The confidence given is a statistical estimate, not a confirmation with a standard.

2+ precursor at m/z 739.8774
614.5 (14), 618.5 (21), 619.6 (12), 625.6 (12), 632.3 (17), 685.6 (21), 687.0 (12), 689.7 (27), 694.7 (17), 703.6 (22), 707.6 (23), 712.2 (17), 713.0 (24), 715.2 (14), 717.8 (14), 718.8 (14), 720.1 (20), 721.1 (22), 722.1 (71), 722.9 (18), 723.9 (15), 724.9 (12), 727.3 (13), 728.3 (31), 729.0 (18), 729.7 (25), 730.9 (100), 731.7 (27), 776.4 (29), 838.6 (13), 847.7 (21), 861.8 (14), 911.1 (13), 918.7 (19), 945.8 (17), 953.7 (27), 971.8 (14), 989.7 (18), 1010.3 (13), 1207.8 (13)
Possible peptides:
  FLGTAAAASATMNPR 99%
Mods: none
Elemental formula: C63H103N19O20S
Intensity explained: 39%
Cleavages seen: 7 of 14
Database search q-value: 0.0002
Interpreted peaks: b7-H2O at 614.5, y5 at 618.5, b7 at 632.3, b8-H2O at 685.6, y6 at 689.7, b8 at 703.6, precursor-H2O++ at 730.9, y7 at 776.4, y8 at 847.7, b10 at 861.8, y9 at 918.7, y10 at 989.7, b13 at 1207.8

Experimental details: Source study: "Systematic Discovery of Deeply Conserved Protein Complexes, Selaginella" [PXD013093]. The sample is from Selaginella moellendorffii. Sample conditions: run type: fraction series; material: green tissue; extract: native protein extract, size exclusion chromatography; fraction: SEC fraction 12. For digestion, trypsin was used. Acquisition was done on Orbitrap Fusion Lumos. The fragment scans are low resolution (about ±0.5 m/z).